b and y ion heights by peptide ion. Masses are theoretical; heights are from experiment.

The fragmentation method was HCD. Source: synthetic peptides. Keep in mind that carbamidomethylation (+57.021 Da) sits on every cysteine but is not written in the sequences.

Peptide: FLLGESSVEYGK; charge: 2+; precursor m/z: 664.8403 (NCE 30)
```
MZ 147.113 | rel 304 | label y1
MZ 204.134 | rel 225 | label y2
MZ 261.160 | rel 999 | label b2
MZ 367.198 | rel 284 | label y3
MZ 374.244 | rel 69 | label b3
MZ 478.222 | rel 40 | label y9^2+
MZ 496.240 | rel 168 | label y4
MZ 534.764 | rel 81 | label y10^2+
MZ 595.309 | rel 41 | label y5
MZ 647.340 | rel 63 | label b6
MZ 682.341 | rel 112 | label y6
MZ 769.373 | rel 265 | label y7
MZ 898.415 | rel 142 | label y8
MZ 955.437 | rel 843 | label y9
MZ 1068.521 | rel 825 | label y10
MZ 1181.605 | rel 42 | label y11
```

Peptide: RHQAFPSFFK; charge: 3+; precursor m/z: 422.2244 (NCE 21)
```
MZ 147.113 | rel 25 | label y1
MZ 147.587 | rel 13 | label b2^2+
MZ 211.617 | rel 160 | label b3^2+
MZ 247.135 | rel 400 | label b4^2+
MZ 294.167 | rel 69 | label b2
MZ 313.171 | rel 186 | label y5^2+
MZ 320.669 | rel 216 | label b5^2+
MZ 369.196 | rel 3 | label b6^2+
MZ 386.705 | rel 43 | label y6^2+
MZ 412.712 | rel 14 | label b7^2+
MZ 422.224 | rel 999 | label y7^2+
MZ 422.226 | rel 999 | label b3
MZ 441.250 | rel 23 | label y3
MZ 486.246 | rel 17 | label b8^2+
MZ 486.253 | rel 17 | label y8^2+
MZ 493.263 | rel 317 | label b4
MZ 528.282 | rel 58 | label y4
MZ 625.334 | rel 675 | label y5
MZ 640.331 | rel 118 | label b5
MZ 772.403 | rel 109 | label y6
MZ 824.416 | rel 5 | label b7
MZ 843.440 | rel 38 | label y7
MZ 971.485 | rel 17 | label b8
MZ 971.499 | rel 17 | label y8
```

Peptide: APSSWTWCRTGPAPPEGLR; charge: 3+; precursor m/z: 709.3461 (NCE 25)
```
MZ 169.097 | rel 215 | label b2
MZ 175.119 | rel 46 | label y1
MZ 256.129 | rel 112 | label b3
MZ 288.203 | rel 10 | label y2
MZ 334.690 | rel 179 | label y6^2+
MZ 343.161 | rel 87 | label b4
MZ 345.224 | rel 50 | label y3
MZ 418.735 | rel 55 | label y8^2+
MZ 529.241 | rel 67 | label b5
MZ 566.753 | rel 31 | label b9^2+
MZ 571.320 | rel 68 | label y5
MZ 575.820 | rel 96 | label y11^2+
MZ 617.277 | rel 40 | label b10^2+
MZ 630.288 | rel 50 | label b6
MZ 645.788 | rel 98 | label b11^2+
MZ 655.835 | rel 222 | label y12^2+
MZ 668.373 | rel 296 | label y6
MZ 694.314 | rel 33 | label b12^2+
MZ 729.833 | rel 117 | label b13^2+
MZ 739.410 | rel 39 | label y7
MZ 748.875 | rel 574 | label y13^2+
MZ 799.399 | rel 966 | label y14^2+
MZ 816.367 | rel 16 | label b7
MZ 836.462 | rel 137 | label y8
MZ 891.407 | rel 28 | label b16^2+
MZ 892.438 | rel 584 | label y15^2+
MZ 935.954 | rel 517 | label y16^2+
MZ 979.471 | rel 999 | label y17^2+
MZ 994.532 | rel 24 | label y10
MZ 1027.997 | rel 87 | label y18^2+
MZ 1290.568 | rel 50 | label b11
MZ 1458.658 | rel 22 | label b13
```

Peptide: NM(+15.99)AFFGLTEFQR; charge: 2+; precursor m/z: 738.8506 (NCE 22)
```
MZ 175.119 | rel 108 | label y1
MZ 262.086 | rel 943 | label b2
MZ 303.178 | rel 70 | label y2
MZ 333.123 | rel 727 | label b3
MZ 450.246 | rel 133 | label y3
MZ 480.191 | rel 647 | label b4
MZ 499.259 | rel 35 | label y8^2+
MZ 579.289 | rel 170 | label y4
MZ 627.260 | rel 216 | label b5
MZ 680.336 | rel 428 | label y5
MZ 681.829 | rel 127 | label y11^2+
MZ 684.281 | rel 45 | label b6
MZ 793.420 | rel 144 | label y6
MZ 797.365 | rel 107 | label b7
MZ 850.442 | rel 944 | label y7
MZ 898.413 | rel 39 | label b8
MZ 997.510 | rel 999 | label y8
MZ 1144.579 | rel 625 | label y9
MZ 1215.616 | rel 641 | label y10
```

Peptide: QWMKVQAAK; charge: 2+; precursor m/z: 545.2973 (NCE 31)
```
MZ 147.113 | rel 999 | label y1
MZ 218.150 | rel 239 | label y2
MZ 289.187 | rel 205 | label y3
MZ 315.145 | rel 83 | label b2
MZ 388.228 | rel 68 | label y7^2+
MZ 417.246 | rel 517 | label y4
MZ 481.268 | rel 88 | label y8^2+
MZ 516.314 | rel 406 | label y5
MZ 644.409 | rel 293 | label y6
MZ 775.449 | rel 701 | label y7
MZ 943.482 | rel 71 | label b8
MZ 961.529 | rel 90 | label y8
```

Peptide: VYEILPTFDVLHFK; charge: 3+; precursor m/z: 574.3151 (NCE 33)
```
MZ 147.113 | rel 101 | label y1
MZ 263.139 | rel 487 | label b2
MZ 294.181 | rel 205 | label y2
MZ 379.713 | rel 23 | label y6^2+
MZ 392.182 | rel 716 | label b3
MZ 431.240 | rel 256 | label y3
MZ 453.248 | rel 30 | label y7^2+
MZ 503.771 | rel 56 | label y8^2+
MZ 505.266 | rel 265 | label b4
MZ 544.324 | rel 158 | label y4
MZ 552.298 | rel 999 | label y9^2+
MZ 608.840 | rel 63 | label y10^2+
MZ 618.350 | rel 72 | label b5
MZ 643.393 | rel 140 | label y5
MZ 758.420 | rel 246 | label y6
MZ 816.450 | rel 163 | label b7
MZ 905.488 | rel 460 | label y7
MZ 1006.536 | rel 416 | label y8
MZ 1103.588 | rel 638 | label y9
MZ 1216.672 | rel 21 | label y10
MZ 1329.757 | rel 18 | label y11
```

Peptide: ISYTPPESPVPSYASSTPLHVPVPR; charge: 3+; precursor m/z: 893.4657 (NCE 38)
```
MZ 175.119 | rel 99 | label y1
MZ 201.123 | rel 195 | label b2
MZ 272.172 | rel 189 | label y2
MZ 352.714 | rel 78 | label y6^2+
MZ 364.187 | rel 31 | label b3
MZ 371.240 | rel 27 | label y3
MZ 457.782 | rel 92 | label y8^2+
MZ 465.234 | rel 72 | label b4
MZ 468.293 | rel 999 | label y4
MZ 567.361 | rel 310 | label y5
MZ 704.420 | rel 226 | label y6
MZ 712.388 | rel 22 | label y13^2+
MZ 804.431 | rel 135 | label y15^2+
MZ 817.504 | rel 75 | label y7
MZ 914.557 | rel 522 | label y8
MZ 1015.605 | rel 83 | label y9
MZ 1102.637 | rel 89 | label y10
MZ 1189.669 | rel 157 | label y11
MZ 1260.706 | rel 116 | label y12
MZ 1423.769 | rel 35 | label y13
MZ 1510.801 | rel 56 | label y14
MZ 1607.854 | rel 270 | label y15
MZ 1706.922 | rel 18 | label y16
```

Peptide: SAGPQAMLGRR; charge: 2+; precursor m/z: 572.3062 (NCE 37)
```
MZ 159.076 | rel 300 | label b2
MZ 175.119 | rel 999 | label y1
MZ 216.098 | rel 155 | label b3
MZ 313.151 | rel 49 | label b4
MZ 316.687 | rel 30 | label y5^2+
MZ 331.220 | rel 32 | label y2
MZ 352.205 | rel 57 | label y6^2+
MZ 388.242 | rel 105 | label y3
MZ 416.235 | rel 27 | label y7^2+
MZ 441.209 | rel 40 | label b5
MZ 464.761 | rel 545 | label y8^2+
MZ 493.272 | rel 958 | label y9^2+
MZ 501.326 | rel 98 | label y4
MZ 512.246 | rel 73 | label b6
MZ 528.790 | rel 269 | label y10^2+
MZ 632.366 | rel 146 | label y5
MZ 703.403 | rel 217 | label y6
MZ 756.371 | rel 32 | label b8
MZ 831.462 | rel 95 | label y7
MZ 928.515 | rel 41 | label y8
MZ 969.493 | rel 193 | label b10
MZ 985.536 | rel 78 | label y9
```

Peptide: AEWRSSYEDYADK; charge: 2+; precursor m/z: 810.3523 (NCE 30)
```
MZ 147.113 | rel 402 | label y1
MZ 201.087 | rel 84 | label b2
MZ 262.140 | rel 626 | label y2
MZ 333.177 | rel 328 | label y3
MZ 496.240 | rel 549 | label y4
MZ 505.222 | rel 14 | label b8^2+
MZ 543.267 | rel 79 | label b4
MZ 562.736 | rel 142 | label b9^2+
MZ 611.267 | rel 151 | label y5
MZ 617.273 | rel 12 | label y10^2+
MZ 644.267 | rel 35 | label b10^2+
MZ 710.312 | rel 955 | label y11^2+
MZ 717.331 | rel 55 | label b6
MZ 737.299 | rel 9 | label b12^2+
MZ 740.310 | rel 52 | label y6
MZ 774.834 | rel 28 | label y12^2+
MZ 880.395 | rel 92 | label b7
MZ 903.373 | rel 40 | label y7
MZ 990.405 | rel 40 | label y8
MZ 1009.437 | rel 221 | label b8
MZ 1077.437 | rel 94 | label y9
MZ 1124.464 | rel 999 | label b9
MZ 1287.528 | rel 234 | label b10
MZ 1358.565 | rel 308 | label b11
MZ 1473.592 | rel 354 | label b12
```

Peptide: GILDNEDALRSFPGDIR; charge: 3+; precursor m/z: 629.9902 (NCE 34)
```
MZ 171.113 | rel 137 | label b2
MZ 175.119 | rel 85 | label y1
MZ 279.156 | rel 20 | label y5^2+
MZ 284.197 | rel 22 | label b3
MZ 288.203 | rel 999 | label y2
MZ 399.224 | rel 5 | label b4
MZ 403.230 | rel 5 | label y3
MZ 460.251 | rel 10 | label y4
MZ 474.257 | rel 15 | label y8^2+
MZ 530.799 | rel 9 | label y9^2+
MZ 557.304 | rel 109 | label y5
MZ 566.317 | rel 127 | label y10^2+
MZ 623.831 | rel 80 | label y11^2+
MZ 688.352 | rel 58 | label y12^2+
MZ 704.373 | rel 13 | label y6
MZ 745.373 | rel 314 | label y13^2+
MZ 791.405 | rel 48 | label y7
MZ 802.887 | rel 481 | label y14^2+
MZ 859.429 | rel 487 | label y15^2+
MZ 1184.591 | rel 3 | label b11
```

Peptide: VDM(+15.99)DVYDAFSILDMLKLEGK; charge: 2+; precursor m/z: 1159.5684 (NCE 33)
```
MZ 147.113 | rel 115 | label y1
MZ 204.134 | rel 253 | label y2
MZ 215.103 | rel 282 | label b2
MZ 333.177 | rel 84 | label y3
MZ 362.138 | rel 281 | label b3
MZ 446.261 | rel 330 | label y4
MZ 477.165 | rel 999 | label b4
MZ 574.356 | rel 491 | label y5
MZ 576.233 | rel 317 | label b5
MZ 687.440 | rel 118 | label y6
MZ 739.297 | rel 68 | label b6
MZ 818.480 | rel 213 | label y7
MZ 933.507 | rel 214 | label y8
MZ 1046.591 | rel 325 | label y9
MZ 1246.708 | rel 360 | label y11
MZ 1393.776 | rel 290 | label y12
MZ 1464.813 | rel 226 | label y13
MZ 1579.840 | rel 182 | label y14
```

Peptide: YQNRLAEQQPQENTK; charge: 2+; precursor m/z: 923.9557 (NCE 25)
```
MZ 248.160 | rel 67 | label y2
MZ 362.203 | rel 279 | label y3
MZ 491.246 | rel 61 | label y4
MZ 716.357 | rel 804 | label y6
MZ 746.394 | rel 56 | label b6
MZ 778.395 | rel 173 | label y13^2+
MZ 800.379 | rel 152 | label b13^2+
MZ 844.416 | rel 87 | label y7
MZ 850.903 | rel 361 | label b14^2+
MZ 875.437 | rel 281 | label b7
MZ 972.474 | rel 187 | label y8
MZ 1003.496 | rel 221 | label b8
MZ 1101.517 | rel 100 | label y9
MZ 1131.554 | rel 999 | label b9
MZ 1285.638 | rel 87 | label y11
MZ 1485.708 | rel 100 | label b12
```

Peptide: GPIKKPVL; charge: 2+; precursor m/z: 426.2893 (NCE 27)
```
MZ 132.102 | rel 237 | label y1
MZ 155.081 | rel 999 | label b2
MZ 231.170 | rel 80 | label y2
MZ 262.681 | rel 8 | label b5^2+
MZ 268.166 | rel 215 | label b3
MZ 311.208 | rel 71 | label b6^2+
MZ 328.223 | rel 424 | label y3
MZ 349.252 | rel 67 | label y6^2+
MZ 360.742 | rel 670 | label b7^2+
MZ 396.261 | rel 105 | label b4
MZ 397.779 | rel 475 | label y7^2+
MZ 456.318 | rel 355 | label y4
MZ 524.355 | rel 205 | label b5
MZ 584.413 | rel 704 | label y5
MZ 621.408 | rel 66 | label b6
MZ 697.497 | rel 392 | label y6
MZ 720.477 | rel 189 | label b7
MZ 794.550 | rel 6 | label y7
```

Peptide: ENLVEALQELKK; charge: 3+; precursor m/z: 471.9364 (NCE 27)
```
MZ 147.113 | rel 76 | label y1
MZ 194.650 | rel 2 | label y3^2+
MZ 244.093 | rel 79 | label b2
MZ 259.171 | rel 3 | label y4^2+
MZ 275.208 | rel 45 | label y2
MZ 323.200 | rel 23 | label y5^2+
MZ 357.177 | rel 27 | label b3
MZ 379.742 | rel 100 | label y6^2+
MZ 388.292 | rel 46 | label y3
MZ 415.261 | rel 296 | label y7^2+
MZ 456.245 | rel 8 | label b4
MZ 479.782 | rel 999 | label y8^2+
MZ 517.334 | rel 91 | label y4
MZ 529.316 | rel 777 | label y9^2+
MZ 585.288 | rel 5 | label b5
MZ 585.858 | rel 333 | label y10^2+
MZ 642.880 | rel 46 | label y11^2+
MZ 645.393 | rel 128 | label y5
MZ 656.325 | rel 12 | label b6
MZ 758.477 | rel 75 | label y6
MZ 829.514 | rel 117 | label y7
MZ 958.557 | rel 88 | label y8
MZ 1057.625 | rel 14 | label y9
```